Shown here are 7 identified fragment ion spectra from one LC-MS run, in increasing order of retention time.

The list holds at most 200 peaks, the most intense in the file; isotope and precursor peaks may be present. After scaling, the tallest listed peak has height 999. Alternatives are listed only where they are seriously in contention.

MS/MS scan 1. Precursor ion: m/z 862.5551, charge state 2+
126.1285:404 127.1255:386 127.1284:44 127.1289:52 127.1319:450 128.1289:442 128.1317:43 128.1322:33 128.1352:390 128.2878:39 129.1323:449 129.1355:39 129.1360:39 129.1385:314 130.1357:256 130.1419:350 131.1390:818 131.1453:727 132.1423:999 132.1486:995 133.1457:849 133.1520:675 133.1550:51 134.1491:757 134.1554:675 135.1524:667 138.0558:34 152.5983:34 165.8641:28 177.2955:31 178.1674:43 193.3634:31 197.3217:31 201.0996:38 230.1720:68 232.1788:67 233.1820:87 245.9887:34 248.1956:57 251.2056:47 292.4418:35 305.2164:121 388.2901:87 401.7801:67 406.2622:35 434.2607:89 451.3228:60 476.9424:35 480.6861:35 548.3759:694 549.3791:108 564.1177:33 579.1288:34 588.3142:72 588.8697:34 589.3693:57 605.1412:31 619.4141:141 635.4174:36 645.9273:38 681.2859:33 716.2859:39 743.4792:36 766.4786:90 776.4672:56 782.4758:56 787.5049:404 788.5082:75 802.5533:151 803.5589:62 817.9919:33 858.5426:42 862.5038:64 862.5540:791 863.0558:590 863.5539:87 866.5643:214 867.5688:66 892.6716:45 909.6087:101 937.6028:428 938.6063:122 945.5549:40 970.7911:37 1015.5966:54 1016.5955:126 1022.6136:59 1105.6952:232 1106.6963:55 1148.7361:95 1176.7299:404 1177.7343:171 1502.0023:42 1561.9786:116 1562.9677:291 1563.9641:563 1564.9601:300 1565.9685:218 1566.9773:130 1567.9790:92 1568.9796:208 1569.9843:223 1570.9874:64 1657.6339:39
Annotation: 126.1285 -> tag reporter; 127.1255 -> tag reporter; 127.1284 -> tag reporter; 127.1289 -> tag reporter; 127.1319 -> tag reporter; 128.1289 -> tag reporter; 128.1317 -> tag reporter; 128.1322 -> tag reporter; 128.1352 -> tag reporter; 129.1323 -> tag reporter; 129.1355 -> tag reporter; 129.1360 -> tag reporter; 129.1385 -> tag reporter; 130.1357 -> tag reporter; 130.1419 -> tag reporter; 131.1390 -> tag reporter; 131.1453 -> tag reporter; 132.1423 -> tag reporter; 132.1486 -> tag reporter; 133.1457 -> tag reporter; 133.1520 -> tag reporter; 133.1550 -> tag reporter; 134.1491 -> tag reporter; 134.1554 -> tag reporter; 135.1524 -> tag reporter; 305.2164 -> tag ion; 406.2622 -> a1; 434.2607 -> b1; 451.3228 -> y1; 548.3759 -> y2; 549.3791 -> y2 M+1; 588.8697 -> b6^2; 619.4141 -> y3; 645.9273 -> y7^2; 787.5049 -> y5; 788.5082 -> y5 M+1; 858.5426 -> y6; 862.5540 -> precursor^2; 863.0558 -> precursor^2 M+1; 863.5539 -> precursor^2 M+2; 866.5643 -> b2; 867.5688 -> b2 M+1; 909.6087 -> a3; 937.6028 -> b3; 938.6063 -> b3 M+1; 1105.6952 -> b5; 1106.6963 -> b5 M+1; 1148.7361 -> a6; 1176.7299 -> b6; 1177.7343 -> b6 M+1
Call: [+304.2071]-EK[+304.2071]APAAPK[+304.2071]
Estimated confidence: firm
Could also be: none found
Chemical formula: C60[13C]21H137N13[15N]6O20
Theoretical neutral mass: 1723.0814 Da
Mass error: +8.3 ppm
Share of listed intensity explained: 78%

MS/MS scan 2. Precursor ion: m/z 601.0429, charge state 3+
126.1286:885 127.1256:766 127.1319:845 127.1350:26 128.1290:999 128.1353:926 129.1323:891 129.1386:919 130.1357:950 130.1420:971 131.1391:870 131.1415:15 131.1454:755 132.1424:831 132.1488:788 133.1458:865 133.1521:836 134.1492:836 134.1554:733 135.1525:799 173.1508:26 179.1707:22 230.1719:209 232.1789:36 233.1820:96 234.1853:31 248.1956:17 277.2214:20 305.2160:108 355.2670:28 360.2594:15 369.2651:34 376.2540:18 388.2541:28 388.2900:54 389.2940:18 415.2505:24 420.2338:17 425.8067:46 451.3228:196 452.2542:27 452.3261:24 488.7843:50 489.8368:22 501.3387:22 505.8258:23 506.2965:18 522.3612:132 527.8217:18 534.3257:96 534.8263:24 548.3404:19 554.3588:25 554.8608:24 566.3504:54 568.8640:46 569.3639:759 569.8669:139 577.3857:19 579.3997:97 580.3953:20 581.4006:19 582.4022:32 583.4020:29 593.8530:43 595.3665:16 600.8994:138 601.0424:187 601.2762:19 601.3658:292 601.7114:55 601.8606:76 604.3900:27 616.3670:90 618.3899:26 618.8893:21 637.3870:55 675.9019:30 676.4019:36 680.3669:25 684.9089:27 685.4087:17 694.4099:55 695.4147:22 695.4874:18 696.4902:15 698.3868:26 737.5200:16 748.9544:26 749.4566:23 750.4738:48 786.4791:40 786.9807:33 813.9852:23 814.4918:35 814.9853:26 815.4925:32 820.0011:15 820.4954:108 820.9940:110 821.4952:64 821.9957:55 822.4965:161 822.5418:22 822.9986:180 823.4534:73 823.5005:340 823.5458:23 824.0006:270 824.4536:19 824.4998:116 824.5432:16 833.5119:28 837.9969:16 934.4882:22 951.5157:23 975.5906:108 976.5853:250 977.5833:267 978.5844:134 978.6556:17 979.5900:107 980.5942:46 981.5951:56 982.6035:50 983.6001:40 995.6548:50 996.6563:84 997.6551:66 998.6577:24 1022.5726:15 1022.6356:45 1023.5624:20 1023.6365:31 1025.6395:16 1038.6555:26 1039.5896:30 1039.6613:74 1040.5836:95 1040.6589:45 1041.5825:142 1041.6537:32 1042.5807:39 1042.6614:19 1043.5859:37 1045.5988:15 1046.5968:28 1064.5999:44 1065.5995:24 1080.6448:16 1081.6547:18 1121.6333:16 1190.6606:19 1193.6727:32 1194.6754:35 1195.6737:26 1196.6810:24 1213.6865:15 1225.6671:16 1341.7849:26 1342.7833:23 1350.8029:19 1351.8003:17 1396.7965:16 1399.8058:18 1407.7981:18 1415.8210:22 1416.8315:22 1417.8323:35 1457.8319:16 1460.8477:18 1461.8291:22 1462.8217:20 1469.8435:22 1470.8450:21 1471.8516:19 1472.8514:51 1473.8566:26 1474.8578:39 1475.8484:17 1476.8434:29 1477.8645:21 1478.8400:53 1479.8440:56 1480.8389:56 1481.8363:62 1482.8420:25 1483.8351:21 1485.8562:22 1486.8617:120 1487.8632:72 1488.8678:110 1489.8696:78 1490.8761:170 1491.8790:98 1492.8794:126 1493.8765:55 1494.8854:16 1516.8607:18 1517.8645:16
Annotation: 126.1286 -> tag reporter; 127.1256 -> tag reporter; 127.1319 -> tag reporter; 127.1350 -> tag reporter; 128.1290 -> tag reporter; 128.1353 -> tag reporter; 129.1323 -> tag reporter; 129.1386 -> tag reporter; 130.1357 -> tag reporter; 130.1420 -> tag reporter; 131.1391 -> tag reporter; 131.1415 -> tag reporter; 131.1454 -> tag reporter; 132.1424 -> tag reporter; 132.1488 -> tag reporter; 133.1458 -> tag reporter; 133.1521 -> tag reporter; 134.1492 -> tag reporter; 134.1554 -> tag reporter; 135.1525 -> tag reporter; 305.2160 -> tag ion; 369.2651 -> b1^2; 425.8067 -> b2^2; 451.3228 -> y1; 452.3261 -> y1 M+1; 489.8368 -> b3^2; 548.3404 -> y2-H2O; 554.3588 -> b4^2; 554.8608 -> b4^2 M+1; 566.3504 -> y2; 595.3665 -> precursor-NH3^3; 601.0424 -> precursor^3; 618.3899 -> b5^2; 618.8893 -> b5^2 M+1; 675.9019 -> b6^2; 676.4019 -> y3-H2O; 694.4099 -> y3; 695.4147 -> y3 M+1; 737.5200 -> b1; 823.4534 -> y4; 934.4882 -> y5-NH3; 951.5157 -> y5; 1046.5968 -> y6-H2O; 1064.5999 -> y6; 1065.5995 -> y6 M+1; 1350.8029 -> b6; 1351.8003 -> b6 M+1
Call: [+304.2071]-K[+304.2071]LQEQDK[+304.2071]
Estimated confidence: good
Could also be: none found
Chemical formula: C61[13C]21H140N14[15N]6O23
Theoretical neutral mass: 1800.0927 Da
Mass error: +7.9 ppm
Share of listed intensity explained: 65%
Taxon: Mus musculus

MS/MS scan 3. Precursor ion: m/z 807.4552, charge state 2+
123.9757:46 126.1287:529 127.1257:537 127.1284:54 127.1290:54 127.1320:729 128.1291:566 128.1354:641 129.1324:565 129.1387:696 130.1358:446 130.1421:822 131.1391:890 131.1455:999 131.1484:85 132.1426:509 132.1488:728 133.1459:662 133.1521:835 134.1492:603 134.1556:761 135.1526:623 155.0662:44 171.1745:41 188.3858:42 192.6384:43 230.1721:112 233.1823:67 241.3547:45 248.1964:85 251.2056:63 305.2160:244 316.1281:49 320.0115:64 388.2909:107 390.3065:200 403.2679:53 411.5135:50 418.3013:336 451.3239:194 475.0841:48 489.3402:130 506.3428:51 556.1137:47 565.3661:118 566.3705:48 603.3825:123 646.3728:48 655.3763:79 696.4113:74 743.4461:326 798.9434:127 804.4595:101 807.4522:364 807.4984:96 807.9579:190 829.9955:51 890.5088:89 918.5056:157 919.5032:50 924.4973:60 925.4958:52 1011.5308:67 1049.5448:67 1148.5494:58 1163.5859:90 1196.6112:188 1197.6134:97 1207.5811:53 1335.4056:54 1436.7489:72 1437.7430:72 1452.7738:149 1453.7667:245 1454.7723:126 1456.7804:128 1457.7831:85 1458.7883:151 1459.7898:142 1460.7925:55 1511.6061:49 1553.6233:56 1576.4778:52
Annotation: 126.1287 -> tag reporter; 127.1257 -> tag reporter; 127.1284 -> tag reporter; 127.1290 -> tag reporter; 127.1320 -> tag reporter; 128.1291 -> tag reporter; 128.1354 -> tag reporter; 129.1324 -> tag reporter; 129.1387 -> tag reporter; 130.1358 -> tag reporter; 130.1421 -> tag reporter; 131.1391 -> tag reporter; 131.1455 -> tag reporter; 131.1484 -> tag reporter; 132.1426 -> tag reporter; 132.1488 -> tag reporter; 133.1459 -> tag reporter; 133.1521 -> tag reporter; 134.1492 -> tag reporter; 134.1556 -> tag reporter; 135.1526 -> tag reporter; 305.2160 -> tag ion; 316.1281 -> int. NSN; 390.3065 -> a1; 418.3013 -> b1; 451.3239 -> y1; 489.3402 -> b2; 565.3661 -> y2; 566.3705 -> y2 M+1; 603.3825 -> b3; 696.4113 -> y3; 798.9434 -> precursor-NH3^2; 804.4595 -> b5; 807.4522 -> precursor^2; 807.9579 -> precursor^2 M+1; 890.5088 -> a6; 918.5056 -> b6; 919.5032 -> b6 M+1; 924.4973 -> y5; 925.4958 -> y5 M+1; 1011.5308 -> y6; 1049.5448 -> b7; 1163.5859 -> b8; 1196.6112 -> y8; 1197.6134 -> y8 M+1
Call: [+304.2071]-IANSNNMNK[+304.2071]
Estimated confidence: firm
Could also be: none found
Chemical formula: C55[13C]14H118N16[15N]4O21S
Theoretical neutral mass: 1612.8852 Da
Mass error: +6.6 ppm
Share of listed intensity explained: 83%
Taxon: Mus musculus

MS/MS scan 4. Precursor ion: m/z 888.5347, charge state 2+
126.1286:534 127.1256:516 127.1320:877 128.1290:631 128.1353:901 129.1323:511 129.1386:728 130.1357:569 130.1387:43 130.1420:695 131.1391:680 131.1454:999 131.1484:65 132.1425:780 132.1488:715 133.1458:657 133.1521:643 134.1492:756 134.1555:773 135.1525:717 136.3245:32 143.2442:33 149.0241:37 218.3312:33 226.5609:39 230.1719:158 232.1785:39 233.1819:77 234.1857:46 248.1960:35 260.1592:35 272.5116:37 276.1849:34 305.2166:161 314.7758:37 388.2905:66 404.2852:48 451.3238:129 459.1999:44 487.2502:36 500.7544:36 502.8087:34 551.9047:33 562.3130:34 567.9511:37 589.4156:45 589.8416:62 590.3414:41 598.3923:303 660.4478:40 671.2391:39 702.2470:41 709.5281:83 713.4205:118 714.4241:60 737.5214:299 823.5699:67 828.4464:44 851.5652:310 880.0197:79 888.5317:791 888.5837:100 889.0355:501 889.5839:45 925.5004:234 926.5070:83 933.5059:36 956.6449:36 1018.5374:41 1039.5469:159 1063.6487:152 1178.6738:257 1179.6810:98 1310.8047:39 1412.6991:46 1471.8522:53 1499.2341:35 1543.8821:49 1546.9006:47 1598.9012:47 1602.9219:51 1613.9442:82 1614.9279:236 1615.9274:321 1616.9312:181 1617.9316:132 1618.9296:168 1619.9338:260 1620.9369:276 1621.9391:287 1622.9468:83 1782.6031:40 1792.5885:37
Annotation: 126.1286 -> tag reporter; 127.1256 -> tag reporter; 127.1320 -> tag reporter; 128.1290 -> tag reporter; 128.1353 -> tag reporter; 129.1323 -> tag reporter; 129.1386 -> tag reporter; 130.1357 -> tag reporter; 130.1387 -> tag reporter; 130.1420 -> tag reporter; 131.1391 -> tag reporter; 131.1454 -> tag reporter; 131.1484 -> tag reporter; 132.1425 -> tag reporter; 132.1488 -> tag reporter; 133.1458 -> tag reporter; 133.1521 -> tag reporter; 134.1492 -> tag reporter; 134.1555 -> tag reporter; 135.1525 -> tag reporter; 305.2166 -> tag ion; 451.3238 -> y1; 589.8416 -> b5^2; 590.3414 -> b5^2 M+1; 598.3923 -> y2; 709.5281 -> a1; 713.4205 -> y3; 714.4241 -> y3 M+1; 737.5214 -> b1; 823.5699 -> a2; 828.4464 -> y4; 851.5652 -> b2; 880.0197 -> precursor-NH3^2; 888.5317 -> precursor^2; 889.0355 -> precursor^2 M+1; 925.5004 -> y5; 926.5070 -> y5 M+1; 1039.5469 -> y6; 1063.6487 -> b4; 1178.6738 -> b5; 1179.6810 -> b5 M+1
Call: [+304.2071]-K[+304.2071]NPDDFK[+304.2071]
Estimated confidence: firm
Could also be: none found
Chemical formula: C62[13C]21H133N13[15N]6O22
Theoretical neutral mass: 1775.0399 Da
Mass error: +8.4 ppm
Share of listed intensity explained: 81%
Taxon: Mus musculus

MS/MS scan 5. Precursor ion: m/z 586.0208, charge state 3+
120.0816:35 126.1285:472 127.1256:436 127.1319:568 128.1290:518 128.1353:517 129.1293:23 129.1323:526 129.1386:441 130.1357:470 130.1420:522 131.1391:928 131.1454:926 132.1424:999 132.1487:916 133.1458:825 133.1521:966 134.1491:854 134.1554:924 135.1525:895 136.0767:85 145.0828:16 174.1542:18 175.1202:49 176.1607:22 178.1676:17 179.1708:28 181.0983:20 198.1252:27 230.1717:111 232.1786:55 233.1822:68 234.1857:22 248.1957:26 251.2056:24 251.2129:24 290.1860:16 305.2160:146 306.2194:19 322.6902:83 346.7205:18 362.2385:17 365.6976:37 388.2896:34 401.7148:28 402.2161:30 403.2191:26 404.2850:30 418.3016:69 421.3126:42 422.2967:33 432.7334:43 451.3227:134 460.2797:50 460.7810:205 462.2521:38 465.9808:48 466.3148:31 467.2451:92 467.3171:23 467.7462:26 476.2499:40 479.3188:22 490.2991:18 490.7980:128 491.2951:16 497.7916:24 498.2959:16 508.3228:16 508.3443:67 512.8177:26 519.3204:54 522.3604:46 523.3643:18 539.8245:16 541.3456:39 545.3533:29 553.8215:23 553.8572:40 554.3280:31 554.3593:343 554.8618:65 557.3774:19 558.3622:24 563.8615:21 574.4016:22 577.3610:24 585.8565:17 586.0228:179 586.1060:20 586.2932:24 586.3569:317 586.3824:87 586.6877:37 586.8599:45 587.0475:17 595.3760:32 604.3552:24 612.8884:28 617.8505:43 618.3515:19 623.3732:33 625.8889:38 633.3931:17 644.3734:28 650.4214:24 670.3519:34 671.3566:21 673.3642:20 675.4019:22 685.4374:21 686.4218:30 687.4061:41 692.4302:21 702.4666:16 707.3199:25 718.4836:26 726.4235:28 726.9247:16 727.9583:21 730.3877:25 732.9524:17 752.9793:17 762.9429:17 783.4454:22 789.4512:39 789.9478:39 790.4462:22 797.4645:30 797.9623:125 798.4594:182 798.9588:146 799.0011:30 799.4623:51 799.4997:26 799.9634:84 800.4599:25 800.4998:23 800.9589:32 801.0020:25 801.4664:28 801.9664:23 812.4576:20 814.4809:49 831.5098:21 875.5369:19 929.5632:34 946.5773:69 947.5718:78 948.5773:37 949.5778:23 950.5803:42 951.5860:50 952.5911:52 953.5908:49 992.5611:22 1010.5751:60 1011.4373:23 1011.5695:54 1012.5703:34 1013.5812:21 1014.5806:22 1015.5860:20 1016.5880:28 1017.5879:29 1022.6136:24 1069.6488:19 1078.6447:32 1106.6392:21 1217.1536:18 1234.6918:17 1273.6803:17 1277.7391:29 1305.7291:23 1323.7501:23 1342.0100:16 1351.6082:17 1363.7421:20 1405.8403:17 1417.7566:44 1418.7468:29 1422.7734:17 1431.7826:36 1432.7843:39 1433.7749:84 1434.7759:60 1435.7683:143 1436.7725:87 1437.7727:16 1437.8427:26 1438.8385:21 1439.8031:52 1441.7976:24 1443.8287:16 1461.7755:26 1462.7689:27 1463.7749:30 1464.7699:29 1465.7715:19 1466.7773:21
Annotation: 120.0816 -> imm(F); 126.1285 -> tag reporter; 127.1256 -> tag reporter; 127.1319 -> tag reporter; 128.1290 -> tag reporter; 128.1353 -> tag reporter; 129.1293 -> tag reporter; 129.1323 -> tag reporter; 129.1386 -> tag reporter; 130.1357 -> tag reporter; 130.1420 -> tag reporter; 131.1391 -> tag reporter; 131.1454 -> tag reporter; 132.1424 -> tag reporter; 132.1487 -> tag reporter; 133.1458 -> tag reporter; 133.1521 -> tag reporter; 134.1491 -> tag reporter; 134.1554 -> tag reporter; 135.1525 -> tag reporter; 305.2160 -> tag ion; 306.2194 -> tag ion M+1; 418.3016 -> b1; 451.3227 -> y1; 522.3604 -> y2; 523.3643 -> y2 M+1; 553.8215 -> b6^2; 554.3280 -> b6^2 M+1; 557.3774 -> b2-NH3; 574.4016 -> b2; 586.0228 -> precursor^3; 586.3569 -> precursor^3 M+1; 586.6877 -> precursor^3 M+2; 617.8505 -> b7^2; 618.3515 -> b7^2 M+1; 633.3931 -> y3-NH3; 650.4214 -> y3; 685.4374 -> b3-NH3; 702.4666 -> b3; 814.4809 -> b4-NH3; 831.5098 -> b4; 1078.6447 -> a6; 1106.6392 -> b6; 1234.6918 -> b7; 1277.7391 -> a8; 1305.7291 -> b8
Call: [+304.2071]-LRQEFQQAK[+304.2071]
Estimated confidence: good
Could also be: none found
Chemical formula: C66[13C]14H132N18[15N]4O21
Theoretical neutral mass: 1755.0288 Da
Mass error: +6.7 ppm
Share of listed intensity explained: 70%
Taxon: Mus musculus

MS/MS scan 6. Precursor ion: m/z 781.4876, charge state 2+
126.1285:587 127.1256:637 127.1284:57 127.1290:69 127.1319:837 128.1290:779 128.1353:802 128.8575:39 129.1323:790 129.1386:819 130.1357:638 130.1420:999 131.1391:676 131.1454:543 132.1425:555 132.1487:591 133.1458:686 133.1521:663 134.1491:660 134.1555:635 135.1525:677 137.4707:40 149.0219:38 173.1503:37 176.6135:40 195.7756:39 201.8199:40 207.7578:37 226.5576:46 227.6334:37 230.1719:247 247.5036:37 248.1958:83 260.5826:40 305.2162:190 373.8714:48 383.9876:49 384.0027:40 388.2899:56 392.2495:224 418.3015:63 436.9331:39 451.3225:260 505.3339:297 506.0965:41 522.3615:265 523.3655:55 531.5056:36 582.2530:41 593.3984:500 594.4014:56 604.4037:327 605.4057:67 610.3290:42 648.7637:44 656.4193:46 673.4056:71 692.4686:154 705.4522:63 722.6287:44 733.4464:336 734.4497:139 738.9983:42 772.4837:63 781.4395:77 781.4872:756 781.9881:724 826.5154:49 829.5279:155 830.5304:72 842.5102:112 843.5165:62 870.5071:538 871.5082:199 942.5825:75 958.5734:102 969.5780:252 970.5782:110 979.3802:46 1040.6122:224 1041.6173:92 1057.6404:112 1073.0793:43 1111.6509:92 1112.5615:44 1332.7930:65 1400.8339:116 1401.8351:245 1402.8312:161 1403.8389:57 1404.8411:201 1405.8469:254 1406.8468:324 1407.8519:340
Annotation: 126.1285 -> tag reporter; 127.1256 -> tag reporter; 127.1284 -> tag reporter; 127.1290 -> tag reporter; 127.1319 -> tag reporter; 128.1290 -> tag reporter; 128.1353 -> tag reporter; 129.1323 -> tag reporter; 129.1386 -> tag reporter; 130.1357 -> tag reporter; 130.1420 -> tag reporter; 131.1391 -> tag reporter; 131.1454 -> tag reporter; 132.1425 -> tag reporter; 132.1487 -> tag reporter; 133.1458 -> tag reporter; 133.1521 -> tag reporter; 134.1491 -> tag reporter; 134.1555 -> tag reporter; 135.1525 -> tag reporter; 305.2162 -> tag ion; 392.2495 -> b1; 451.3225 -> y1; 505.3339 -> b2; 522.3615 -> y2; 523.3655 -> y2 M+1; 593.3984 -> y3; 594.4014 -> y3 M+1; 604.4037 -> b3; 605.4057 -> b3 M+1; 692.4686 -> y4; 705.4522 -> a4; 733.4464 -> b4; 734.4497 -> b4 M+1; 772.4837 -> precursor-H2O^2; 781.4872 -> precursor^2; 781.9881 -> precursor^2 M+1; 829.5279 -> y5; 830.5304 -> y5 M+1; 842.5102 -> a5; 843.5165 -> a5 M+1; 870.5071 -> b5; 871.5082 -> b5 M+1; 958.5734 -> y6; 969.5780 -> b6; 970.5782 -> b6 M+1; 1040.6122 -> b7; 1041.6173 -> b7 M+1; 1057.6404 -> y7; 1111.6509 -> b8
Call: [+304.2071]-SIVEHVAAK[+304.2071]
Estimated confidence: firm
Could also be: none found
Chemical formula: C58[13C]14H122N14[15N]4O19
Theoretical neutral mass: 1560.9485 Da
Mass error: +7.8 ppm
Share of listed intensity explained: 84%
Taxon: Mus musculus

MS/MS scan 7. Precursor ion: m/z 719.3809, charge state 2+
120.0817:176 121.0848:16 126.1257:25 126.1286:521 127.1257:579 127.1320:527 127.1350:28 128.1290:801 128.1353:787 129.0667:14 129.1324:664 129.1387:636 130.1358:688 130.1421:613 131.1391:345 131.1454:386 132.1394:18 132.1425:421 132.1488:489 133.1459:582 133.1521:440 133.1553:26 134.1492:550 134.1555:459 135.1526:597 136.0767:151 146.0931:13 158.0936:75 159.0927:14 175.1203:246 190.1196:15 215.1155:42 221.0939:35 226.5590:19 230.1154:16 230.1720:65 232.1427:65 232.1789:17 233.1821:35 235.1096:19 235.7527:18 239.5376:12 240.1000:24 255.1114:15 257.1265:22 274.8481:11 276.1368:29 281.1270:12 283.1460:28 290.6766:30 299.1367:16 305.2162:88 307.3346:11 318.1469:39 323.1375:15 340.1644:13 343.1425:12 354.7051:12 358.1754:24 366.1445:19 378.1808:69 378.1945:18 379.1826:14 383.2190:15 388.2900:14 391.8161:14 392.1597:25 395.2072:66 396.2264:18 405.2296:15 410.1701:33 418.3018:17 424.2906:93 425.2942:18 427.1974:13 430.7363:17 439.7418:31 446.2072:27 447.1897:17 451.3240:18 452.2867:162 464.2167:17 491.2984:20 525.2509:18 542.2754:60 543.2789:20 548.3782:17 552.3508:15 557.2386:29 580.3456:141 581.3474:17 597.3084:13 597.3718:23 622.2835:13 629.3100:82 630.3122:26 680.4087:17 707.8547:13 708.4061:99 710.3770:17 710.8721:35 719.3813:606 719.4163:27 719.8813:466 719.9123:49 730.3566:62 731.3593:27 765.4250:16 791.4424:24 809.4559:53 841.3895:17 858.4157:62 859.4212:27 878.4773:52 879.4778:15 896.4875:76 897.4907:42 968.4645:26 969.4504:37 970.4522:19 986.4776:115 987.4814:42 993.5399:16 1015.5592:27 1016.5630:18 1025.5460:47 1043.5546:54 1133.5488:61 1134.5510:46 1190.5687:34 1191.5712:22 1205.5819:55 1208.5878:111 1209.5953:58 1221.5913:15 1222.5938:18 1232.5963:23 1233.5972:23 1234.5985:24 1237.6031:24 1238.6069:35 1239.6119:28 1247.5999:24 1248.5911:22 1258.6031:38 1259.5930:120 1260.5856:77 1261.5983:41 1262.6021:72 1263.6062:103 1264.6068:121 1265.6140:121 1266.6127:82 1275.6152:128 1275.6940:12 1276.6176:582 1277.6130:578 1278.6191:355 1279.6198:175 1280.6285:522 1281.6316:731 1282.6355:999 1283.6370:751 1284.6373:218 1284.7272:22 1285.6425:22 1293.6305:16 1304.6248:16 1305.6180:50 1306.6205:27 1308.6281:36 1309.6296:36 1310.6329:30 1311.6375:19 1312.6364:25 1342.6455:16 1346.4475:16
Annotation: 120.0817 -> imm(F); 121.0848 -> imm(F) M+1; 126.1257 -> tag reporter; 126.1286 -> tag reporter; 127.1257 -> tag reporter; 127.1320 -> tag reporter; 127.1350 -> tag reporter; 128.1290 -> tag reporter; 128.1353 -> tag reporter; 129.1324 -> tag reporter; 129.1387 -> tag reporter; 130.1358 -> tag reporter; 130.1421 -> tag reporter; 131.1391 -> tag reporter; 131.1454 -> tag reporter; 132.1394 -> tag reporter; 132.1425 -> tag reporter; 132.1488 -> tag reporter; 133.1459 -> tag reporter; 133.1521 -> tag reporter; 133.1553 -> tag reporter; 134.1492 -> tag reporter; 134.1555 -> tag reporter; 135.1526 -> tag reporter; 136.0767 -> imm(Y); 158.0936 -> y1-NH3; 175.1203 -> y1; 215.1155 -> y2-NH3; 232.1427 -> y2; 305.2162 -> tag ion; 340.1644 -> int. QQT-H2O; 358.1754 -> int. QQT; 378.1808 -> y3-NH3; 379.1826 -> y3-NH3 M+1; 395.2072 -> y3; 424.2906 -> a1; 425.2942 -> a1 M+1; 452.2867 -> b1; 464.2167 -> int. QTSF; 525.2509 -> y4-NH3; 542.2754 -> y4; 543.2789 -> y4 M+1; 552.3508 -> a2; 580.3456 -> b2; 581.3474 -> b2 M+1; 629.3100 -> y5; 630.3122 -> y5 M+1; 680.4087 -> a3; 708.4061 -> b3; 710.3770 -> precursor-H2O^2; 710.8721 -> precursor-NH3^2; 719.3813 -> precursor^2; 719.8813 -> precursor^2 M+1; 730.3566 -> y6; 731.3593 -> y6 M+1; 791.4424 -> b4-H2O; 809.4559 -> b4; 841.3895 -> y7-NH3; 858.4157 -> y7; 859.4212 -> y7 M+1; 878.4773 -> b5-H2O; 879.4778 -> b5-H2O M+1; 896.4875 -> b5; 897.4907 -> b5 M+1; 968.4645 -> y8-H2O; 969.4504 -> y8-NH3; 970.4522 -> y8-NH3 M+1; 986.4776 -> y8; 987.4814 -> y8 M+1; 1015.5592 -> a6; 1016.5630 -> a6 M+1; 1025.5460 -> b6-H2O; 1043.5546 -> b6
Call: [+304.2071]-FQQTSFYGR
Estimated confidence: firm
Could also be: none found
Chemical formula: C60[13C]7H97N15[15N]2O18
Theoretical neutral mass: 1436.7373 Da
Mass error: +6.9 ppm
Share of listed intensity explained: 64%
Taxon: Mus musculus

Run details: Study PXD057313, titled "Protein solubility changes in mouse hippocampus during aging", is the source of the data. organism=Mus musculus. Sample conditions: run type: fraction series; material: hippocampus; fraction: 6. The digest was prepared with trypsin. Which instrument and fragmentation? Orbitrap Exploris 480 and HCD.